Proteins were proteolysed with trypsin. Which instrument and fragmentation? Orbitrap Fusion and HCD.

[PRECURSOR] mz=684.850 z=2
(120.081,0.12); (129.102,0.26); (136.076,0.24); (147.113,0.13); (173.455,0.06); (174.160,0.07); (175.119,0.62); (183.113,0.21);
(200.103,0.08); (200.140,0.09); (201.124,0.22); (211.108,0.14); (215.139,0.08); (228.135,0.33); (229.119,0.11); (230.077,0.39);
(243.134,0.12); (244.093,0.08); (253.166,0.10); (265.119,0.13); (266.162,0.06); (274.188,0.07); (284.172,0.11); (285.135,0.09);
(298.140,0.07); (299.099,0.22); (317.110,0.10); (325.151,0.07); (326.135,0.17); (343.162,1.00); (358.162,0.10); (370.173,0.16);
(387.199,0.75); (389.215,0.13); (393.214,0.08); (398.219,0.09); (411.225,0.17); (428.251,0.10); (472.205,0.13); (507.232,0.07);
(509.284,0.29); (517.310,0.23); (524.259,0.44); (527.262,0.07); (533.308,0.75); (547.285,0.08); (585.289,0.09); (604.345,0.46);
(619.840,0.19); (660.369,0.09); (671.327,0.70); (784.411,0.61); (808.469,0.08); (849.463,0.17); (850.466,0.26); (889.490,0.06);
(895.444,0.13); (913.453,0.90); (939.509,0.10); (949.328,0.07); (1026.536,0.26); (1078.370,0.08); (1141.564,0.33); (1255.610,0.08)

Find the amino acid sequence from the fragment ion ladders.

The 2+ precursor at m/z 684.850 corresponds to a neutral mass of 1367.685 Da.

y series, C-terminal end first, starting from the mass of water plus a proton (19.018):
y1 175.119: +156.101 = R
y3 387.199: +212.080 = tentatively D + P, order unknown
y4 524.259: +137.060 = H
y5 671.327: +147.068 = F
y6 784.411: +113.084 = L/I
y7 913.453: +129.042 = E
y8 1026.536: +113.083 = L/I
y9 1141.564: +115.028 = D
y10 1255.610: +114.046 = N
MH+ minus the last y ion: 113.08 = L/I

b-ion ladder, read starting at the N-terminus, from a single proton (1.007):
b2 228.135: +227.128 = tentatively A + R, or L/I + N, or Q + V, order unknown
b3 343.162: +115.027 = D
b5 585.289: +242.127 = tentatively E + L/I, or K + N, order unknown

Sequence with mass gaps: LNDLELFH<gap 212.080>R. L is written for L/I.

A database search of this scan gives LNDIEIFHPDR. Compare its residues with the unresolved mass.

212.080 Da is PD, whose residues add up to 212.080.
The whole peptide comes to 1367.683 Da, against 1367.685 measured.

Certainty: near certain, 99%
Fragment matches: y1 (175.12), y3 (387.20), y4 (524.26), y5 (671.33), y6 (784.41), y7 (913.45), y8 (1026.54), y9 (1141.56), y10 (1255.61), b2 (228.14), b3 (343.16), b5 (585.29), y3-NH3 (370.17), y4-NH3 (507.23), y7-H2O (895.44), b2-NH3 (211.11), b3-H2O (325.15), b3-NH3 (326.14), a2 (200.14), int DI-CO (201.12), int IE-CO (215.14), int DI (229.12), int ND (230.08), int IE (243.13), int FH (285.14), int DIE (358.16), int IFH (398.22), int NDIE (472.21), int EIFH (527.26), immonium F (120.08)